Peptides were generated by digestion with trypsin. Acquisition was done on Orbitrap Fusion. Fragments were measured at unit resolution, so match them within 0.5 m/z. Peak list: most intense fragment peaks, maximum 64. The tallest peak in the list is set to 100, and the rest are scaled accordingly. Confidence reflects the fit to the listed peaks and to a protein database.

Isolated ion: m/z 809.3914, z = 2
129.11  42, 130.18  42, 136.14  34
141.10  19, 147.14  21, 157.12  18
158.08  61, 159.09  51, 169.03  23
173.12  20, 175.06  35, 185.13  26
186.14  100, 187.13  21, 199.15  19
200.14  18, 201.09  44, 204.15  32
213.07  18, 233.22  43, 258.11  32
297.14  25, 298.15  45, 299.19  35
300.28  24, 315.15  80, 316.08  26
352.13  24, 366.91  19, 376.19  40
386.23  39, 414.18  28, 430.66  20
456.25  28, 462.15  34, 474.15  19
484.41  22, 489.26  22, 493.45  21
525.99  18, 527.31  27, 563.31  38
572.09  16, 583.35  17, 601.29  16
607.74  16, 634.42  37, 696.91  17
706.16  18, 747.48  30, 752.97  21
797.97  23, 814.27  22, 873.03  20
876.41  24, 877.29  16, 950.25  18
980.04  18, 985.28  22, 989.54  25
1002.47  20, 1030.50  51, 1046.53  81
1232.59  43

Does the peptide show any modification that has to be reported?
No, none.

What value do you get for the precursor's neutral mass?
M = (m/z − 1.00728) × 2 = 1616.768 Da.

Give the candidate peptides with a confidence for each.
NAEAWGLELATEEGK - 99%

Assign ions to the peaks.
y1 at 147.14, y2 at 204.15, y4 at 462.15, y5 at 563.31, y6 at 634.42, y7 at 747.48, y8 at 876.41, y9 at 989.54, y10 at 1046.53, y11 at 1232.59, b2 at 186.14, b3 at 315.15, b4 at 386.23, y1-H2O at 129.11, b2-NH3 at 169.03, b3-H2O at 297.14, b3-NH3 at 298.15, a2 at 158.08, a6 at 601.29, immonium W at 159.09, y8 13C at 877.29